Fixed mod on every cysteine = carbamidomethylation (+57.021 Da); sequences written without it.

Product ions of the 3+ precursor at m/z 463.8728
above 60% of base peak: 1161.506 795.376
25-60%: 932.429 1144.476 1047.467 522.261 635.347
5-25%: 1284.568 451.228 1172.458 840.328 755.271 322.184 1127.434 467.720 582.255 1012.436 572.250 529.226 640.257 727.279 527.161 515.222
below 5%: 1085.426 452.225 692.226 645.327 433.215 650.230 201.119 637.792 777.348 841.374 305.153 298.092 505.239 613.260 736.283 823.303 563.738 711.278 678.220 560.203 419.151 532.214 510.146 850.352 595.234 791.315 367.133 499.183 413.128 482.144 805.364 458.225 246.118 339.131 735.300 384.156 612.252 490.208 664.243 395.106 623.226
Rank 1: DLNDHCLAEFR, firm, 99%
Modified residues: only the fixed ones
Chemical formula: C58H88N18O20S
Explained intensity: 70%
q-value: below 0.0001
Species: Periconia digitata
Order not shown by the fragments: F10-R11
Identified fragments: 322.184 (y2), 451.228 (y3), 522.261 (y4), 635.347 (y5), 795.376 (y6), 932.429 (y7), 1047.467 (y8), 1161.506 (y9), 637.792 (y10^2+), 595.234 (b5), 755.271 (b6), 305.153 (y2-NH3), 433.215 (y3-H2O), 505.239 (y4-NH3), 515.222 (y8-H2O^2+), 1144.476 (y9-NH3), 572.250 (y9-H2O^2+), 850.352 (b7-H2O), 201.119 (a2), 727.279 (a6), 298.092 (HC internal), 367.133 (NDH internal), 527.161 (NDHC internal)

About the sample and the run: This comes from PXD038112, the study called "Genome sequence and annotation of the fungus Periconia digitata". The material is from Periconia digitata. Sample details: strain: Y3 (CNCM I-4278); material: mycelium. Proteolysis was carried out with trypsin. Measurements were performed with timsTOF Pro as the instrument.